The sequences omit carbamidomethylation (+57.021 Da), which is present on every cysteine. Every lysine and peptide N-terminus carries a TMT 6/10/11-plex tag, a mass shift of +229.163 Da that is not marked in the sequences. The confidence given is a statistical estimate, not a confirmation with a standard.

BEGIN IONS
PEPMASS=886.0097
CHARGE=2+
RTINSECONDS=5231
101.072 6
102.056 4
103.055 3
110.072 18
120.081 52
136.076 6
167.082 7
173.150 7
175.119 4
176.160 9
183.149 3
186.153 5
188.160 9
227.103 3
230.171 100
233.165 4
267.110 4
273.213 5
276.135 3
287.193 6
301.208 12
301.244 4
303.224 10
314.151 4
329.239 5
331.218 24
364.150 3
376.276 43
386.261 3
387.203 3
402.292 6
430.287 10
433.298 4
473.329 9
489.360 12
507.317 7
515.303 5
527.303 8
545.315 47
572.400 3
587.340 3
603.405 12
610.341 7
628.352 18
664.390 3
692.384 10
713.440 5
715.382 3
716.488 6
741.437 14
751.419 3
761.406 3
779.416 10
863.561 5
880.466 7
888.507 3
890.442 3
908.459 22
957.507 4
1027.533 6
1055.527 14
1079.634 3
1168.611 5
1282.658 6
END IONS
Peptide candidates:
  TVDFSEFLNIK, near certain
Modifications: only the fixed ones | Chemical formula: C77[13C]8H133N15[15N]2O23 | Error: +4.5 ppm | Share of listed intensity explained: 67% | Bond coverage: 10 of 10 | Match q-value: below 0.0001 | Protein match: Integrin beta-1-binding protein 2 (Itgb1bp2, Q9R000) | Protein positions: 47-57 | Protein's organism: Mus musculus | Order not shown by the fragments: none
Fragment assignments: 102.06 -> imm. E, 120.08 -> imm. F, 230.17 -> cleaved tag, 303.22 -> a1, 331.22 -> b1, 364.15 -> internal-FSE, 376.28 -> y1, 402.29 -> a2, 430.29 -> b2, 489.36 -> y2, 527.30 -> b3-H2O, 545.32 -> b3, 603.41 -> y3, 664.39 -> a4, 692.38 -> b4, 716.49 -> y4, 751.42 -> a5, 761.41 -> b5-H2O, 779.42 -> b5, 863.56 -> y5, 880.47 -> a6, 890.44 -> b6-H2O, 908.46 -> b6, 1027.53 -> a7, 1055.53 -> b7, 1079.63 -> y7, 1168.61 -> b8, 1282.66 -> b9

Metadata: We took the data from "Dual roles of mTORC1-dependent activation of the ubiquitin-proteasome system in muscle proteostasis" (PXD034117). Sample from Mus musculus. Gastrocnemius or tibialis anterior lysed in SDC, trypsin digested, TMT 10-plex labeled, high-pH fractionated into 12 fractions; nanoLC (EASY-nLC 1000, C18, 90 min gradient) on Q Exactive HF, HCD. The sample: material: skeletal muscle. For digestion, trypsin was used. The mass spectrometer was Q Exactive HF.